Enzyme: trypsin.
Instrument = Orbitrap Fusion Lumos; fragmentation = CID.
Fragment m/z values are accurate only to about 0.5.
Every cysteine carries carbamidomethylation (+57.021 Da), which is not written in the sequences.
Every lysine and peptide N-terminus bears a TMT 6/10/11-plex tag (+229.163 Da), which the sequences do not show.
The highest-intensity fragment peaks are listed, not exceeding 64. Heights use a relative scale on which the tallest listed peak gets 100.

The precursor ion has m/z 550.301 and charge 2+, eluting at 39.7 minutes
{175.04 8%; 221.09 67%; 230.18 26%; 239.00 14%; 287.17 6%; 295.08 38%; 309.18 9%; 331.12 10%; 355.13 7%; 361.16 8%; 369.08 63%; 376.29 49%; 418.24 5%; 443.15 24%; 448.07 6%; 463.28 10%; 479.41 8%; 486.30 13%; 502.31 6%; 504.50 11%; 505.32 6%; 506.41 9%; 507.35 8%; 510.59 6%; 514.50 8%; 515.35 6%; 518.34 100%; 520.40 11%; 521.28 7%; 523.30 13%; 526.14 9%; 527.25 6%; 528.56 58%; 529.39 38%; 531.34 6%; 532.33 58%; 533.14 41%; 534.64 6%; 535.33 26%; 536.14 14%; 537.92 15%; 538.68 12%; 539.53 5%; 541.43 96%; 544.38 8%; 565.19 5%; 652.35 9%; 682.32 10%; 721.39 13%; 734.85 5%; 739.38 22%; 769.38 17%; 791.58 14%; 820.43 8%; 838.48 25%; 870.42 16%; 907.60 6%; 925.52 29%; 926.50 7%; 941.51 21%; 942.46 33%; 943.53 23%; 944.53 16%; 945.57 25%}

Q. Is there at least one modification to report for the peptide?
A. No.

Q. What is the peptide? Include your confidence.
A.
1) TSFSSVSR (0.99)

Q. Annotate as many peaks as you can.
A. [(175.04, "y1"), (331.12, "b1"), (361.16, "y3"), (418.24, "b2"), (535.33, "y5"), (541.43, "parent-H2O++"), (565.19, "b3"), (652.35, "b4"), (682.32, "y6"), (721.39, "b5-H2O"), (739.38, "b5"), (769.38, "y7"), (820.43, "b6-H2O"), (838.48, "b6"), (907.60, "b7-H2O"), (925.52, "b7"), (926.50, "b7 isotope")]

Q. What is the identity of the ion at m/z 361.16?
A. The signal at m/z 361.16 is annotated y3: the last 3 residues (VSR), charge 1+.

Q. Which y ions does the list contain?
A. y1, y3, y5, y6 and y7.

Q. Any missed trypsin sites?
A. Zero.

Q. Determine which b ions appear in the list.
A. b1, b2, b3, b4, b5, b6 and b7.